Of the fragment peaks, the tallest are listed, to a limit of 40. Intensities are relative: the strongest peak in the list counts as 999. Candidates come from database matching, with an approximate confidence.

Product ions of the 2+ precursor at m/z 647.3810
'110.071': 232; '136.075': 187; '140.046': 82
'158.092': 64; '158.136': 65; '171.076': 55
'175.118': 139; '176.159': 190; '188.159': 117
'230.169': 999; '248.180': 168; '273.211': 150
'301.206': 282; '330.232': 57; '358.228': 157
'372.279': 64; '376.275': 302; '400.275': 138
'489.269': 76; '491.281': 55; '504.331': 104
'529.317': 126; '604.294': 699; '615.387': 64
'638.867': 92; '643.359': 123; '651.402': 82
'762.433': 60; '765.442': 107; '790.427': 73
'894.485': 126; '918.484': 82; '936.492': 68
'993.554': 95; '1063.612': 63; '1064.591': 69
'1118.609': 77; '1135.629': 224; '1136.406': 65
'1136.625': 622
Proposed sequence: [+229.1629]-AVENFQK[+229.1629]
Confidence: almost certain, 99%
Modifications: a TMT 6/10/11-plex tag on the N-terminus and a TMT 6/10/11-plex tag on K7
Elemental formula: C53[13C]8H98N12[15N]2O16
Precursor mass error: -1.5 ppm
Matched intensity: 46%
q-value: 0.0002
Taxon: Nematostella vectensis
Precursor neutral mass: 1292.747 Da
Identified fragments: 230.169 -> whole tag; 273.211 -> a1; 301.206 -> b1; 372.279 -> a2; 376.275 -> y1; 400.275 -> b2; 504.331 -> y2; 529.317 -> b3; 638.867 -> p-NH3(2+); 643.359 -> b4; 651.402 -> y3; 762.433 -> a5; 765.442 -> y4; 790.427 -> b5; 894.485 -> y5; 918.484 -> b6; 993.554 -> y6

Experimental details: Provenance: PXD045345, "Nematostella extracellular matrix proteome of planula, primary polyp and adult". The material is from Nematostella vectensis. Recorded for this sample: material: decellularized mesoglea (extracellular matrix). The enzyme used for digestion was trypsin. Instrument = Q Exactive.